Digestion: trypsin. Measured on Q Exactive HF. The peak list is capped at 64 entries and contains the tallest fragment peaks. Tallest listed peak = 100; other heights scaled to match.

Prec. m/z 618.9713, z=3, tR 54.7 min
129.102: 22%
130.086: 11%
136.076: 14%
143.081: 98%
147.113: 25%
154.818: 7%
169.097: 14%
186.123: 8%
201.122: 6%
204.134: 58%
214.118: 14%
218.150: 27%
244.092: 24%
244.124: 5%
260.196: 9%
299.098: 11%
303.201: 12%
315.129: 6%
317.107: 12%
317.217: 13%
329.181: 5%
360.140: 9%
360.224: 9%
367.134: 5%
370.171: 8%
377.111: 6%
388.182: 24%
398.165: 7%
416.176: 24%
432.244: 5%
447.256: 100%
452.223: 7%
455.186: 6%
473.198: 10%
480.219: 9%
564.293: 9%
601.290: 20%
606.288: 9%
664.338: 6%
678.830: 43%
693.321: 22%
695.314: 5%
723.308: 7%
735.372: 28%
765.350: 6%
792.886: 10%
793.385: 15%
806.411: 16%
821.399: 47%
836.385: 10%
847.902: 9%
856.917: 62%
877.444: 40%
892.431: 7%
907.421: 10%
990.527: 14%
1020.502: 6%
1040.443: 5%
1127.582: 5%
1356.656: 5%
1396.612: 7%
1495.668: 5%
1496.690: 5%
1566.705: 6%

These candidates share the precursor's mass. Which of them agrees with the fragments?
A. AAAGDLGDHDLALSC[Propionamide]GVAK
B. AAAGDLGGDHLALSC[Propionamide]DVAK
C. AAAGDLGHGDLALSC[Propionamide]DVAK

Choice B (AAAGDLGGDHLALSC[Propionamide]DVAK). b and y ions with a match: 12 for A, 20 for B and 18 for C.

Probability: 99%
Marked peaks: 129.102: y1-H2O; 130.086: y1-NH3; 143.081: b2; 147.113: y1; 186.123: a3; 201.122: y2-NH3; 214.118: b3; 218.150: y2; 244.092: int AGD; 315.129: int AAGD; 317.217: y3; 367.134: int GGDH; 377.111: int SC[Propionamide]D; 432.244: y4; 564.293: y10++; 606.288: y5; 678.830: y13++; 693.321: y6; 735.372: y14++; 792.886: y15++; 793.385: y15++ 13C; 806.411: y7; 821.399: y16++; 847.902: y17-H2O++; 856.917: y17++; 877.444: y8; 892.431: y18++; 990.527: y9; 1127.582: y10; 1356.656: y13